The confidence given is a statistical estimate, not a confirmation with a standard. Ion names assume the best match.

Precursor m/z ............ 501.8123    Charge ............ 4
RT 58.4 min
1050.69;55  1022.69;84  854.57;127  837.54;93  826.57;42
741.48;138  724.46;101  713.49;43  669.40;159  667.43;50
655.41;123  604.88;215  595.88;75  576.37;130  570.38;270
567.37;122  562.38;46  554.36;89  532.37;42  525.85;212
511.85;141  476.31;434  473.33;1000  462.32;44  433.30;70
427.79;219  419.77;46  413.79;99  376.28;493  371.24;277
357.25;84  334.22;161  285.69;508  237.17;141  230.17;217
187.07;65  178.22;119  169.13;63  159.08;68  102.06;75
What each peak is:
376.28,y1 +K(+229.16)
473.33,y2 +P
237.17,y2²⁺
570.38,y3 +P
285.69,y3²⁺
667.43,y4 +P
334.22,y4²⁺
741.48,b4
371.24,b4²⁺
854.57,b5 +I
427.79,b5²⁺
476.31,b6²⁺ +P
1050.69,b7 +V
525.85,b7²⁺
576.37,b8²⁺ +T
604.88,b9²⁺ +G
669.40,b10²⁺ +E
724.46,b4-NH3
837.54,b5-NH3
567.37,b8-H2O²⁺
595.88,b9-H2O²⁺
713.49,a4
826.57,a5
1022.69,a7
159.08,int TG
187.07,int GE
102.06,immonium E
230.17,whole tag
Hits:
- (+229.16)-LRLEIPVTGEPPPK(+229.16) (99%)
Formula: C87[13C]8H160N20[15N]2O24; Theoretical neutral mass: 2003.2185 Da; Precursor mass error: +0.8 ppm; Observed mass: 2003.220 Da

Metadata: The sample material stems from Mus musculus. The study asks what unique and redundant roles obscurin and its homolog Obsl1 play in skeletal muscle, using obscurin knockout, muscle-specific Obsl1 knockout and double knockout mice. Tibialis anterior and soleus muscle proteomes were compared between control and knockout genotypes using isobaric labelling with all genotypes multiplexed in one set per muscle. Protease: trypsin. Acquisition details: instrument LTQ Orbitrap Elite, fragmentation HCD.